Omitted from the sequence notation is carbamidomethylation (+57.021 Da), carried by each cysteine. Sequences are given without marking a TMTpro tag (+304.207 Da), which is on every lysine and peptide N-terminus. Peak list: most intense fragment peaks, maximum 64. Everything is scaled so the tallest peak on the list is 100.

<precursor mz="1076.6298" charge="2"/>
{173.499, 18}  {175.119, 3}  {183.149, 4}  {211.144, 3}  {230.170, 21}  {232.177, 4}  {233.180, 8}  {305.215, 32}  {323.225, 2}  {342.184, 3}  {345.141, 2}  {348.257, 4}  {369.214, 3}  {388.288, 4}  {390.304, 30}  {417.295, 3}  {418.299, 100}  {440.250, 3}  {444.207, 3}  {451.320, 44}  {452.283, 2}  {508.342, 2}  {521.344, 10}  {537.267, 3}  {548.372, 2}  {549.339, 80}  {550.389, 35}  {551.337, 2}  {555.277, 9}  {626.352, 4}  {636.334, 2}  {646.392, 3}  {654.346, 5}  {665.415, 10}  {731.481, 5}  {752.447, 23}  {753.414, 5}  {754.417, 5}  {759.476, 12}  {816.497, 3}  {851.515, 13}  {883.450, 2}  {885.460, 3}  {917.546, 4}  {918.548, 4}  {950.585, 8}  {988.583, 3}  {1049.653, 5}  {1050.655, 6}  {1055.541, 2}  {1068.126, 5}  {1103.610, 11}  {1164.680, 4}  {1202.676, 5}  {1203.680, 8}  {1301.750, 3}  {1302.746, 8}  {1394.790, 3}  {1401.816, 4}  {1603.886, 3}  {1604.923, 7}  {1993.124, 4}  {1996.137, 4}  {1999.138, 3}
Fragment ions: 183.149: internal PL-28, 211.144: internal PL, 305.215: cleaved tag, 342.184: internal MPL, 345.141: internal GTAD, 369.214: internal PLGT, 390.304: a1, 418.299: b1, 440.250: internal PLGTA, 451.320: y1, 521.344: a2, 549.339: b2, 550.389: y2, 555.277: internal PLGTAD, 646.392: b3, 665.415: y3, 731.481: a4, 752.447: y4, 759.476: b4, 816.497: b5, 851.515: y5, 917.546: b6, 918.548: b6 isotope, 950.585: y6, 988.583: b7, 1049.653: y7, 1050.655: y7 isotope, 1068.126: precursor-17^2+, 1103.610: b8, 1164.680: y8, 1202.676: b9, 1301.750: b10
Potential peptides:
1. LMPLGTADVVVSDVK [0.99]
Modifications: only the fixed ones | Elemental formula: C84[13C]14H168N18[15N]4O28S | Theoretical neutral mass: 2151.2470 Da | Mass error: -0.9 ppm | Backbone bonds with an ion: 14 of 14 | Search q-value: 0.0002 | Species: Rattus norvegicus | Measured neutral mass: 2151.245 Da | Stretches of unproven order: none

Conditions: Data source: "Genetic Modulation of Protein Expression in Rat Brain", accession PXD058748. Sample from Rattus norvegicus. Recorded for this sample: material: whole brain. Protease for the digest: trypsin. Peptides were fragmented with HCD and the spectra were recorded on Orbitrap Fusion.